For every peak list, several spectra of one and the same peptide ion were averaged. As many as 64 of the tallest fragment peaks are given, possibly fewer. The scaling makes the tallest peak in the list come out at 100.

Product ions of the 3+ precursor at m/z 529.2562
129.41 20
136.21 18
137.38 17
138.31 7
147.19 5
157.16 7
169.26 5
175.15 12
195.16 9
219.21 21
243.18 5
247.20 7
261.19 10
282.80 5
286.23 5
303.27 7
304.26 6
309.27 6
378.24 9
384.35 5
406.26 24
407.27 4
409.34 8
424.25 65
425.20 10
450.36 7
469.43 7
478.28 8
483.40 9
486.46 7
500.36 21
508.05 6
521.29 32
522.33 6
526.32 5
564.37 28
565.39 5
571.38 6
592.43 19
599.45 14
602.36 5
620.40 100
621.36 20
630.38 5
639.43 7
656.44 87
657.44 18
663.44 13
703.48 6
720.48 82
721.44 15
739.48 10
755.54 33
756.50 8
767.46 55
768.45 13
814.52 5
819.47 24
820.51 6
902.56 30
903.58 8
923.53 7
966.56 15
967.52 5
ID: HGGGDPVFVGVNM[+15.9949]QR, probability 99%
Modifications: oxidation on M13
Monoisotopic mass: 1584.7467 Da
Assignments: {"y1": 175.15, "y2": 303.27, "y3": 450.36, "y4": 564.37, "y4++": 282.80, "y5": 663.44, "y6": 720.48, "y7": 819.47, "y8": 966.56, "y11++": 639.43, "b2": 195.16, "b4": 309.27, "b5": 424.25, "b6": 521.29, "b6++": 261.19, "b7": 620.40, "b8": 767.46, "b8++": 384.35, "b10": 923.53, "y1-H2O": 157.16, "y2-NH3": 286.23, "y6-NH3": 703.48, "y11-H2O++": 630.38, "b5-H2O": 406.26, "b7-H2O": 602.36, "b5-H2O iso1": 407.27, "b5 iso1": 425.20, "b6 iso1": 522.33, "y4 iso1": 565.39, "b7 iso1": 621.36, "y6 iso1": 721.44, "b8 iso1": 768.45, "y7 iso1": 820.51, "y8 iso1": 967.52}

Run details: The origin of the sample is Zea mays. Fragmentation | HCD. Low-resolution MS/MS; allow 0.5 m/z on fragment masses.